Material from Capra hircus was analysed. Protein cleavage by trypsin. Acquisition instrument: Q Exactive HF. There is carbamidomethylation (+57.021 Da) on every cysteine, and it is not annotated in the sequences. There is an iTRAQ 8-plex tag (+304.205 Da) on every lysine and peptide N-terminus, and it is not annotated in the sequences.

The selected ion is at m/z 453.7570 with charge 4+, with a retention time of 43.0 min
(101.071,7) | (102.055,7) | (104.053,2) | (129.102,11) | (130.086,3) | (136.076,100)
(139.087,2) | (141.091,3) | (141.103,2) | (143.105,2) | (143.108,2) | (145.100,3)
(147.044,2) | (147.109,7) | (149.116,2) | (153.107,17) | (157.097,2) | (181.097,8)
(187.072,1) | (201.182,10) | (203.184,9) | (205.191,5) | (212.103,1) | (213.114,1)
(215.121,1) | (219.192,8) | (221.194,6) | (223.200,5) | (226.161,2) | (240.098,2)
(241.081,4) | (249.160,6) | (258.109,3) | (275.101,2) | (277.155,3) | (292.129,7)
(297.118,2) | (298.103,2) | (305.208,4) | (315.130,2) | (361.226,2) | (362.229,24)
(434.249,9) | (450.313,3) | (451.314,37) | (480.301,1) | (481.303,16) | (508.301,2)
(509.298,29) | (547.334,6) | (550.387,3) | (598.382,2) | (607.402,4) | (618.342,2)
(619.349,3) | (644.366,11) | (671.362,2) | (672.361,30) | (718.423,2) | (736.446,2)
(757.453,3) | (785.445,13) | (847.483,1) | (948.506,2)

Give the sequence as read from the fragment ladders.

The precursor has m/z 453.7570 and charge 4+, which gives a neutral mass of 1810.999 Da.

The y-ion series, read from the C-terminus, with a start of 19.018 (water plus a proton):
y1 451.314: +432.296 = K(+304.21)
y2 550.387: +99.073 = V
y3 607.402: +57.015 = G
y4 736.446: +129.044 = E
The last y ion falls 1075.56 short of MH+, which corresponds to a stretch that the mass alone does not identify

Start at 1.007 (a proton) and follow the b series from the N-terminus:
b1 362.229: +361.222 = G with the terminal +304.21
b2 509.298: +147.069 = F
b3 672.361: +163.063 = Y
b4 785.445: +113.084 = L/I
b5 948.506: +163.061 = Y

b 948.506 plus y 736.446 differs from the neutral mass plus two protons by 128.06 = Q

The peptide assignment is GFYIYQEGVK, for which the calculated mass is 1811.008 Da. Caveat: nothing in these steps tells L from I.

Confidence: almost certain
Fragment matches:
ion	m/z
imm Q	101.071
imm E	102.055
int GV-CO	129.102
imm Y	136.076
int GV	157.097
int EG	187.072
y1++	226.161
int QE-H2O	240.098
int YI-CO	249.160
int QE	258.109
int YI	277.155
int YQ	292.129
int QEG-H2O	297.118
tag ion	305.208
int QEG	315.130
b1+	362.229
y1+	451.314
a2+	481.303
b2+	509.298
y2+	550.387
y3+	607.402
a3+	644.366
b3+	672.361
y4+	736.446
a4+	757.453
b4+	785.445
y5-NH3+	847.483
b5+	948.506